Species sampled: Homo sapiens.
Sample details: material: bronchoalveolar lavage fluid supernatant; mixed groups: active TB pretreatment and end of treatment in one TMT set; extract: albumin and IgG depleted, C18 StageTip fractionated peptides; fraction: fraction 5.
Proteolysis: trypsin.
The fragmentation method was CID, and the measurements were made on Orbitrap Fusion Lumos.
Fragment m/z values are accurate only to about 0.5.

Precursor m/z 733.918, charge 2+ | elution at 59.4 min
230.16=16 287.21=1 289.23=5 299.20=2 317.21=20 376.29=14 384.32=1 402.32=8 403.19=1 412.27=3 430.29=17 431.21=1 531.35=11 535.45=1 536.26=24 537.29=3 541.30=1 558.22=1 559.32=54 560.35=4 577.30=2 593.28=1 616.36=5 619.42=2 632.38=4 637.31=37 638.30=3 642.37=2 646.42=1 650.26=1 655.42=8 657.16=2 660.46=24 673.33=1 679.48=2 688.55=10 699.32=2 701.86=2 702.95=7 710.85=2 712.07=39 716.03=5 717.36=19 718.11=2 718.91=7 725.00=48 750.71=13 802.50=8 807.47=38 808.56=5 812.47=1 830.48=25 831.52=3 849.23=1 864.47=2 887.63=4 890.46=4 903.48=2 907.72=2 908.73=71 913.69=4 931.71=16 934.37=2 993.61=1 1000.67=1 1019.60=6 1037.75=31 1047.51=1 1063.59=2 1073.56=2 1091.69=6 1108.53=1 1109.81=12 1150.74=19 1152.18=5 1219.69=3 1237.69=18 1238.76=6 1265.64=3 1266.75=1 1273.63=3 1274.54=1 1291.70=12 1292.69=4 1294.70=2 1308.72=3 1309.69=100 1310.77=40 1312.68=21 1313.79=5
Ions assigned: y1 (376.29) | y2 (536.26) | y3 (637.31) | y5 (807.47) | y6 (908.73) | y7 (1037.75) | y8 (1150.74) | b1 (317.21) | b2 (430.29) | b3 (559.32) | b4 (660.46) | b5 (717.36) | b6 (830.48) | b7 (931.71) | b8 (1091.69) | y3-18 (619.42) | y6-18 (890.46) | y7-18 (1019.60) | b2-18 (412.27) | b4-18 (642.37) | b5-18 (699.32) | b8-18 (1073.56) | a1 (289.23) | a2 (402.32) | a3 (531.35) | a4 (632.38) | a6 (802.50) | a8 (1063.59) | precursor-18(2+) (725.00) | b2 M+1 (431.21) | y2 M+1 (537.29) | b3 M+1 (560.35) | y3 M+1 (638.30) | y5 M+1 (808.56) | b6 M+1 (831.52)
Candidates:
1) [TMT6plex]-SLETGLTC[Carbamidomethyl]K[TMT6plex], confident
Modified residues: a TMT 6/10/11-plex tag on the N-terminus, carbamidomethylation on C8 and a TMT 6/10/11-plex tag on K9 | Formula: C57[13C]8H113N13[15N]2O20S | Intensity explained: 58% | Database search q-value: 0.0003 | Source protein: Mucin-5B (MUC5B, Q9HC84) | Location: 1850-1858 | Organism: Homo sapiens | Peptide ends: one end was not made by the enzyme | Order taken from the database: none